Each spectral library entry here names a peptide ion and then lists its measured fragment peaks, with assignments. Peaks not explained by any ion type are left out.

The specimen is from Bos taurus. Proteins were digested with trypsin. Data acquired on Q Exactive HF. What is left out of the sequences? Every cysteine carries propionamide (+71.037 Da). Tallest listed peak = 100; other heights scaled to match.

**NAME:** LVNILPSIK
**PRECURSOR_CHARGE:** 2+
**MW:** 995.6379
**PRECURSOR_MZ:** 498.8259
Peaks
[86.10, 100] <immonium L/I>
[185.16, 58] <a2>
[444.28, 29] <y4>
[72.08, 25] <immonium V>
[784.49, 20] <y7>
[213.16, 16] <b2>
[129.10, 11] <y1-H2O>
[327.20, 11] <b3>
[84.08, 9] <immonium K-NH3>
[228.13, 8] <internal NI>
[147.11, 8] <y1>
[70.07, 7] <immonium P>
[557.37, 7] <y5>
[670.45, 6] <y6>
[130.09, 5] <y1-NH3>
[200.14, 4] <internal NI-CO>
[341.22, 4] <internal NIL>
Posterior probability: 99%

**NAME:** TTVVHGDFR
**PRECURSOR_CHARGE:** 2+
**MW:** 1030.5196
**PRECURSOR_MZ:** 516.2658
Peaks
[322.19, 100] <y2>
[631.29, 58] <y5>
[284.16, 47] <b3-H2O>
[316.15, 43] <y5²⁺>
[730.36, 40] <y6>
[72.08, 33] <immonium V>
[203.10, 28] <b2>
[494.23, 24] <y4>
[110.07, 24] <immonium H>
[185.09, 24] <b2-H2O>
[415.22, 17] <y7²⁺>
[365.69, 17] <y6²⁺>
[302.17, 16] <b3>
[175.12, 14] <y1>
[310.11, 13] <internal HGD>
[175.11, 13] <a2>
[120.08, 7] <immonium F>
[74.06, 7] <a1>
[173.13, 7] <internal TV-CO>
[201.12, 6] <internal TV>
[237.13, 6] <internal VH>
[465.74, 6] <y8²⁺>
[409.18, 6] <internal VHGD>
[507.26, 5] <parent-H2O²⁺>
[209.14, 4] <internal VH-CO>
Posterior probability: 99%

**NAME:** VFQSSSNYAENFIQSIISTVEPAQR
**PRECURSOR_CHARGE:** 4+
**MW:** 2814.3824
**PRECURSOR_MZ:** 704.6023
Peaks
[471.27, 100] <y4>
[887.46, 65] <y8>
[600.31, 63] <y5>
[699.38, 37] <y6>
[1000.55, 34] <y9>
[219.15, 25] <a2>
[800.42, 19] <y7>
[247.14, 17] <b2>
[375.20, 16] <b3>
[311.17, 16] <internal IQS-H2O>
[201.12, 15] <internal SI>
[913.40, 13] <b8>
[236.14, 12] <y4²⁺>
[1200.65, 11] <y11>
[198.09, 11] <internal QS-H2O>
[750.34, 11] <b7>
[242.15, 10] <internal IQ>
[216.10, 9] <internal QS>
[984.44, 9] <b9>
[582.30, 8] <y5-H2O>
[329.18, 8] <internal IQS>
[732.33, 7] <b7-H2O>
[276.13, 7] <internal FQ>
[1227.52, 7] <b11>
[454.24, 7] <y4-NH3>
[1374.59, 6] <b12>
[391.16, 6] <internal ENF>
[374.21, 6] <y3>
[262.12, 6] <internal NF>
[229.12, 5] <internal VE>
[244.09, 5] <internal EN>
[442.27, 5] <internal IQSI>
[234.12, 5] <internal NF-CO>
[1328.71, 5] <y12>
[1113.47, 5] <b10>
[531.25, 5] <b5-H2O>
[444.22, 4] <y8²⁺>
[733.32, 4] <b7-NH3>
[896.38, 4] <b8-NH3>
[235.11, 4] <internal YA>
[330.16, 4] <internal TVE>
Posterior probability: 99%

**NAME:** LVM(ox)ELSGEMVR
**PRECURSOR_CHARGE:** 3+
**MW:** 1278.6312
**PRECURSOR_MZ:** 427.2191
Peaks
[175.12, 100] <y1>
[591.29, 85] <y5>
[405.23, 52] <y3>
[296.20, 44] <b3-CH4SO>
[102.06, 43] <immonium E>
[678.32, 33] <y6>
[274.19, 29] <y2>
[489.24, 28] <b4>
[360.19, 23] <b3>
[534.27, 21] <y4>
Posterior probability: 99%